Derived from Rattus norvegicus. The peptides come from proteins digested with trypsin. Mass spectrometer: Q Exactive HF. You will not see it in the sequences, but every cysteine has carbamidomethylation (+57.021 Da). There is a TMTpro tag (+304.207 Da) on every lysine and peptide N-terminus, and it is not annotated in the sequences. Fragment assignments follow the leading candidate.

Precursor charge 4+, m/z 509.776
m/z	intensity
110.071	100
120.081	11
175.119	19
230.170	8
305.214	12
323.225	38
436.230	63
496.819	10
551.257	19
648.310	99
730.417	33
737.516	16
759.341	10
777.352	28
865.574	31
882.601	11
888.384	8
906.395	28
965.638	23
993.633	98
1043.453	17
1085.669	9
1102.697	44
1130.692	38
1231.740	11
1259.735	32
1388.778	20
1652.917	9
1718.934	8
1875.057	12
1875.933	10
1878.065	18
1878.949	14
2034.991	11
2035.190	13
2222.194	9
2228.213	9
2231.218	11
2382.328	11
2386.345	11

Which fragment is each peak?
y1 +R	175.119
y4 +GGF	436.230
y5 +D	551.257
y6 +P	648.310
y7 +E	777.352
y8 +E	906.395
y9 +H	1043.453
b1 +K	737.516
b2 +Q	865.574
b3 +Q	993.633
b4 +H	1130.692
b5 +E	1259.735
b6 +E	1388.778
y7-H2O	759.341
y8-H2O	888.384
a3	965.638
a4	1102.697
a5	1231.740
imm(H)	110.071
imm(F)	120.081
whole tag	305.214

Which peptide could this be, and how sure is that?
#1 KQQHEEPDGGFR	high, 99%